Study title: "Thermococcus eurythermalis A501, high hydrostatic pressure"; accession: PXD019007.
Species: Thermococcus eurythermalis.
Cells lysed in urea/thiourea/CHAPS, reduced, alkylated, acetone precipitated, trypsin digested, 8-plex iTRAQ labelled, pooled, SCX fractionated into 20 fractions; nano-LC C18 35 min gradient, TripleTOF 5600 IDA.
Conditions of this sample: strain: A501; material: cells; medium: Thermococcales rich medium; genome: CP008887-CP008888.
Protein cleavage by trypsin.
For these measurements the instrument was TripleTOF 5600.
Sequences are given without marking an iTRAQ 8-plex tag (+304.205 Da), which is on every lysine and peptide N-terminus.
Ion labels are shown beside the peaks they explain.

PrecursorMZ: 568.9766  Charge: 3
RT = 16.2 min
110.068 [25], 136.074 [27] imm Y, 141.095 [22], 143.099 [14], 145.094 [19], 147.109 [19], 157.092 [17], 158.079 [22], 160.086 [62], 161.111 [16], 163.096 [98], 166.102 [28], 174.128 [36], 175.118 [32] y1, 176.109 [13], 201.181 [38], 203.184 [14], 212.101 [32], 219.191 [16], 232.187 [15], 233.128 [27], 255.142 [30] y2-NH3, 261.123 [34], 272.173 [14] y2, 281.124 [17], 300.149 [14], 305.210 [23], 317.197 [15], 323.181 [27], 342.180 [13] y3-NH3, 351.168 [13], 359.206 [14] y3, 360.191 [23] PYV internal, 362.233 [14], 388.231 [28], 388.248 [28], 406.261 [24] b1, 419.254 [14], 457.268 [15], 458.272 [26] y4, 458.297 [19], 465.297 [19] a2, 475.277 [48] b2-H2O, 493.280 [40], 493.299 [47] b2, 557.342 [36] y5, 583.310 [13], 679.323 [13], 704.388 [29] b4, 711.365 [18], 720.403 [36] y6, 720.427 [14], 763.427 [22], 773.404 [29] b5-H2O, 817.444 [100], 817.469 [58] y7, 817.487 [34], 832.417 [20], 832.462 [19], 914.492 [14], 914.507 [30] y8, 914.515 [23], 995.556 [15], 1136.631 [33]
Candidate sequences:
1. TSPNSPPYVVSPR (confidence 99%)
Molecular formula: C69[13C]7H121N20[15N]O23; Precursor mass error: -4.1 ppm; Share of listed intensity explained: 31%; Bonds covered: 11 of 12; Protein's organism: Thermococcus eurythermalis; Order not fixed by the main ion series: P3-N4